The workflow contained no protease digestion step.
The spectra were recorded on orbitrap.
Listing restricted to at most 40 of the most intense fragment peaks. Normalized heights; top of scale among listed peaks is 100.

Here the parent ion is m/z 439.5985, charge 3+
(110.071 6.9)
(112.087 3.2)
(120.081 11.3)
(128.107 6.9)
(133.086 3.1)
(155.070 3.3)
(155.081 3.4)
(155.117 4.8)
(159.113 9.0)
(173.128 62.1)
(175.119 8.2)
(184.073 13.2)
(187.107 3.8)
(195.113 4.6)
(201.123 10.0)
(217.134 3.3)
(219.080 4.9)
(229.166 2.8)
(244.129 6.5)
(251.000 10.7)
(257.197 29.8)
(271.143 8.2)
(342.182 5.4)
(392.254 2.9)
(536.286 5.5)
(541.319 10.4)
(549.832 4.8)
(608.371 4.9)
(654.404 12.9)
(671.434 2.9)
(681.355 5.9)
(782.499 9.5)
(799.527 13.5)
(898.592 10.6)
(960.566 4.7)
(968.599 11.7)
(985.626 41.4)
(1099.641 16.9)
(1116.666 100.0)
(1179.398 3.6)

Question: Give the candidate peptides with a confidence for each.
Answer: TVMSVKIIRNR [99%]

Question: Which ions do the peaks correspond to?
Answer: y9 = 1116.67; a2 = 173.13; y8 = 985.63; y9-NH3 = 1099.64; y6 = 799.53; y5-NH3 = 654.40; y8-NH3 = 968.60; y7 = 898.59; y4-NH3 = 541.32; b2 = 201.12; y6-NH3 = 782.50; internal SV-CO = 159.11; y1 = 175.12; internal MS = 219.08; y10++ = 608.37; y9-H2O++ = 549.83; internal SV = 187.11; imm R-NH3 = 112.09; y5 = 671.43

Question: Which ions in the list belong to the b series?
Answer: b2.

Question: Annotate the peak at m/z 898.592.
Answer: At m/z 898.592: y7, corresponding to the last 7 residues (VKIIRNR), charge 1+.

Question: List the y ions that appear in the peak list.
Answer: y1, y5, y6, y7, y8, y9 and y10.